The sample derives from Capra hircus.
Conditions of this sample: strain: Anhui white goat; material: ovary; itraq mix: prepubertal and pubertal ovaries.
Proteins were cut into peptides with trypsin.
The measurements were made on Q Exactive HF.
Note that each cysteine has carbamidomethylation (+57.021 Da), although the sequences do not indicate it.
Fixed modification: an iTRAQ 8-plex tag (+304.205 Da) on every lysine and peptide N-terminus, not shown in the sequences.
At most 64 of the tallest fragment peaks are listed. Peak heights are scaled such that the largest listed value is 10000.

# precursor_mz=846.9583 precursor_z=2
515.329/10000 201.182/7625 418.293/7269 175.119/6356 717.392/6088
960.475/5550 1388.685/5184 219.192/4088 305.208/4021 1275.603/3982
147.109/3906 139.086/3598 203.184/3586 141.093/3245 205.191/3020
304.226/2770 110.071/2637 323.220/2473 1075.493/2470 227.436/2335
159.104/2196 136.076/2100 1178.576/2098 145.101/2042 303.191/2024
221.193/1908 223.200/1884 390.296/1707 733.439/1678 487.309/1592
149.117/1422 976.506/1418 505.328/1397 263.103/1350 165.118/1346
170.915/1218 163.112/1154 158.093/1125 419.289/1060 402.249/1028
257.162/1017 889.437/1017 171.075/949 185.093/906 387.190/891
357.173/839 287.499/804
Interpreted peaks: {"y1": 175.12, "y3": 402.25, "y4": 515.33, "y6": 717.39, "y8": 889.44, "y9": 960.48, "y10": 1075.49, "y12": 1275.60, "b1": 418.29, "b2": 505.33, "b4": 733.44, "b7": 976.51, "b9": 1178.58, "y1-NH3": 158.09, "y2-NH3": 257.16, "b2-H2O": 487.31, "a1": 390.30, "internal DLQ": 357.17}
Top candidate: LSLDAGDSDLQVR (high, 99%)
Mods: only the fixed ones | Intensity explained: 44% | Bond coverage: 9 of 12 | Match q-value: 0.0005 | Neutral mass: 1691.902 Da